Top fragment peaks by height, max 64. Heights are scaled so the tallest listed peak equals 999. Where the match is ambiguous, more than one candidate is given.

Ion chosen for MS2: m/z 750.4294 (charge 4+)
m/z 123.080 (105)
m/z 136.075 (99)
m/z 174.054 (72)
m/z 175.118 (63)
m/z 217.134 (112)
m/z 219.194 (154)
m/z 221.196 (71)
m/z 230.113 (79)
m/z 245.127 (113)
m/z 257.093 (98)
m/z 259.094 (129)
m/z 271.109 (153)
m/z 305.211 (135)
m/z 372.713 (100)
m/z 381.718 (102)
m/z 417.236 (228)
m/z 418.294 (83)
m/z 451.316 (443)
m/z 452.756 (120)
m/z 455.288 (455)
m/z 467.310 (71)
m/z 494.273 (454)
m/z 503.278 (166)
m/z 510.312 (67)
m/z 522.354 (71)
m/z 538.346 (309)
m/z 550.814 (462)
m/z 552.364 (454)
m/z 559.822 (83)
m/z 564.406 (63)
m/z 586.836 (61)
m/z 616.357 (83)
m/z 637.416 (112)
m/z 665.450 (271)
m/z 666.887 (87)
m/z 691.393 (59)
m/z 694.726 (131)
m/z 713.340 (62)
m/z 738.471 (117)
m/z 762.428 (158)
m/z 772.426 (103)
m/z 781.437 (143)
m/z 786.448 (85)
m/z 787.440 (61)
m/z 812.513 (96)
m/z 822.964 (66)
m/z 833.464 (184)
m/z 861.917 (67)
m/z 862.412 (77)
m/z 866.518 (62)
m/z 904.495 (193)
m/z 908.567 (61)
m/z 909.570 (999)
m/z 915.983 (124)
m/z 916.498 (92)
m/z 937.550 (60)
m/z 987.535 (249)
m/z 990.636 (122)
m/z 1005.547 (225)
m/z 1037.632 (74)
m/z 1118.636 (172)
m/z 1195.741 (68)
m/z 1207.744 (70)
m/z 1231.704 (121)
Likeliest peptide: [iTRAQ8plex]-DIGTAAATILTQTTEGLQPFLTK[iTRAQ8plex] (99%)
Modifications: an iTRAQ 8-plex tag on the N-terminus and an iTRAQ 8-plex tag on K23 | Elemental formula: C120[13C]14H224N32[15N]2O42 | Calculated monoisotopic mass: 2997.6848 Da | Precursor mass error: +1.2 ppm | Bond coverage: 14 of 22 | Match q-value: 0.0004 | Source protein: NmrA-like domain-containing protein (PTTT1_LOCUS7629, A0A8J9S3J2) | Precursor neutral mass: 2997.688 Da | Residues the ladder does not order: D1-T4, T11-E15, G16-L17
Ions assigned: 451.316 [y_1], 552.364 [y_2], 665.450 [y_3], 812.513 [y_4], 909.570 [y_5], 455.288 [y_5(2+)], 1037.632 [y_6], 1207.744 [y_8], 691.393 [b_4], 762.428 [b_5], 833.464 [b_6], 904.495 [b_7], 1005.547 [b_8], 1118.636 [b_9], 1231.704 [b_10], 510.312 [y_6-18(2+)], 987.535 [b_8-18], 217.134 [PF-28 internal], 230.113 [TQ internal], 245.127 [PF internal], 305.211 [tag ion]

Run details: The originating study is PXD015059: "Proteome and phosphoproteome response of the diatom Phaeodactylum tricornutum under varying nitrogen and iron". The sample comes from Phaeodactylum tricornutum. Digestion: trypsin. Measured on LTQ Orbitrap Velos.